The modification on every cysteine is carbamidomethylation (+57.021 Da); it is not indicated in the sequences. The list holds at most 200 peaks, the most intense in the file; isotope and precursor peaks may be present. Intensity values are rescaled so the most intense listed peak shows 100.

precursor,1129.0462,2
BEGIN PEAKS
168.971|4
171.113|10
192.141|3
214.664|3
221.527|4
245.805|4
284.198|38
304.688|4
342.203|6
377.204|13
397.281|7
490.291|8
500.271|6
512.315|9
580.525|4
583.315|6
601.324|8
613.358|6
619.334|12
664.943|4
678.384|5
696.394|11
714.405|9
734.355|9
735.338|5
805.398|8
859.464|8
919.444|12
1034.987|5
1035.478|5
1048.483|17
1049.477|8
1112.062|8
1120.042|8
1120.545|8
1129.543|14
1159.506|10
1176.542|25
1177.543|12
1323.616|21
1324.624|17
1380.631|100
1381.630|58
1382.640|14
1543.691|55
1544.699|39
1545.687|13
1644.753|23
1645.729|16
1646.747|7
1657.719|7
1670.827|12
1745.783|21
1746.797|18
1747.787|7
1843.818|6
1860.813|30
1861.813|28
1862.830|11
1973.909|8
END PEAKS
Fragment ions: 171.113 b2+, 284.198 b3+, 342.203 int(LID), 377.204 y3+, 397.281 b4+, 490.291 y4+, 512.315 b5+, 601.324 y5-H2O+, 613.358 b6+, 619.334 y5+, 696.394 b7-H2O+, 714.405 b7+, 734.355 y6+, 805.398 y7+, 859.464 b8-H2O+, 919.444 y8+, 1034.987 y18-H2O++, 1048.483 y9+, 1049.477 y9+ M+1, 1120.042 precursor-H2O++, 1120.545 precursor-H2O++ M+1, 1159.506 y10-NH3+, 1176.542 y10+, 1177.543 y10+ M+1, 1323.616 y11+, 1324.624 y11+ M+1, 1380.631 y12+, 1381.630 y12+ M+1, 1382.640 y12+ M+2, 1543.691 y13+, 1544.699 y13+ M+1, 1644.753 y14+, 1745.783 y15+, 1746.797 y15+ M+1, 1747.787 y15+ M+2, 1843.818 y16-NH3+, 1860.813 y16+, 1861.813 y16+ M+1, 1862.830 y16+ M+2, 1973.909 y17+
Sequences that fit: {"AVLIDTTYGFQENADELTEK": "99%"}
Modifications: none; Chemical formula: C99H153N23O37; Theoretical neutral mass: 2256.0798 Da; Precursor mass error: -0.9 ppm

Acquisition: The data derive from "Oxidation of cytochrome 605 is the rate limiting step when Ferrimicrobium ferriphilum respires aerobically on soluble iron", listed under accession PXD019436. The biological source of the sample is Ferrimicrobium acidiphilum DSM 19497. Sample conditions: strain: DSM 19497; material: cells. Digestion was done with trypsin. Setup: Orbitrap Fusion, HCD.